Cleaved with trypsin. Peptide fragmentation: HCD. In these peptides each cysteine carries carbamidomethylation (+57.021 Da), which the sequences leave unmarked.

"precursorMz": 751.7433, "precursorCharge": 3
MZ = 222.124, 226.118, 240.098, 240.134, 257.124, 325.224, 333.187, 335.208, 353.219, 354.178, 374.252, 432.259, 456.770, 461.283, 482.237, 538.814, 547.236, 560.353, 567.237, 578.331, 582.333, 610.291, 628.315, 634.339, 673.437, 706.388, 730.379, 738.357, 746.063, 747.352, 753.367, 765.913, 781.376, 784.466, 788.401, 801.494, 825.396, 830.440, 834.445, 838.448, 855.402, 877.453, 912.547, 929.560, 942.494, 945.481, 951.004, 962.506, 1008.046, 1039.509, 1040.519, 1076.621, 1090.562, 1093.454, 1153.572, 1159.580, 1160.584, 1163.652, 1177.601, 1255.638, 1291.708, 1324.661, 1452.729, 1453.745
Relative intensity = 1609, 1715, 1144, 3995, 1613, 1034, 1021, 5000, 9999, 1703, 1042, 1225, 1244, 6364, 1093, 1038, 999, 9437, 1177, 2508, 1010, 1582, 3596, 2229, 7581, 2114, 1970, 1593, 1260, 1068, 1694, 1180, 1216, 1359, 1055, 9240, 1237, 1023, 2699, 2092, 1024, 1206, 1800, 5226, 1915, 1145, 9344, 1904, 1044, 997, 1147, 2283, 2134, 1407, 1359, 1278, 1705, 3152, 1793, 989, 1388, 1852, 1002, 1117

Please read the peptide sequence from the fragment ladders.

In neutral form, the 3+ precursor at m/z 751.7433 has a mass of 2252.208 Da.

y series from the C-terminal end, starting value H2O + H+ (19.018):
y 374.252: +355.234 = residues left unassigned
y 461.283: +87.031 = S
y 560.353: +99.070 = V
y 673.437: +113.084 = L/I
y 801.494: +128.057 = Q
y 929.560: +128.066 = Q
y 1076.621: +147.061 = F
y 1163.652: +87.031 = S
y 1291.708: +128.056 = Q
MH+ exceeds the last y ion by 961.51, corresponding to residues left unassigned

b series, reading in from the N-terminus, initial value a proton (1.007):
b 240.134: +239.127 = residues left unassigned
b 353.219: +113.085 = L/I
b 578.331: +225.112 = a gap that may be P + Q (this step gives no order)
b 706.388: +128.057 = Q
b 834.445: +128.057 = Q
b 962.506: +128.061 = Q
b 1090.562: +128.056 = Q
b 1177.601: +87.039 = S
b 1324.661: +147.060 = F
b 1452.729: +128.068 = Q

Result: <gap 239.127>L<gap 225.112>QQQQSFQQLVS<gap 355.234>, incomplete where a mass is shown. I and L are not distinguished.

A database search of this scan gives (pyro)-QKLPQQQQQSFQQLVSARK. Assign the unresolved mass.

239.127: (pyro)-QK, 239.127 by calculation
225.112: PQ, 225.111 by calculation
355.234: ARK, 355.233 by calculation
Whole peptide: calculated 2252.203 Da, measured 2252.208.

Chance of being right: 0.99
Assignments: y_3 at 374.252 | y_4 at 461.283 | y_5 at 560.353 | y_6 at 673.437 | y_7 at 801.494 | y_8 at 929.560 | y_9 at 1076.621 | y_9^2+ at 538.814 | y_10 at 1163.652 | y_10^2+ at 582.333 | y_11 at 1291.708 | y_14^2+ at 838.448 | y_16^2+ at 951.004 | y_16^3+ at 634.339 | b_2 at 240.134 | b_3 at 353.219 | b_5 at 578.331 | b_6 at 706.388 | b_7 at 834.445 | b_8 at 962.506 | b_9 at 1090.562 | b_10 at 1177.601 | b_11 at 1324.661 | b_12 at 1452.729 | y_7-17 at 784.466 | y_8-17^2+ at 456.770 | y_13-17^2+ at 765.913 | y_16-17^2+ at 942.494 | b_2-18 at 222.124 | b_3-18 at 335.208 | b_4-18 at 432.259 | b_8-17 at 945.481 | b_10-18 at 1159.580 | a_3 at 325.224 | precursor-17^3+ at 746.063 | internal PQ at 226.118 | internal QQ at 257.124 | internal PQQ at 354.178 | internal PQQQ at 482.237 | internal PQQQQ at 610.291 | internal PQQQQQ at 738.357 | b_10-18 isotope at 1160.584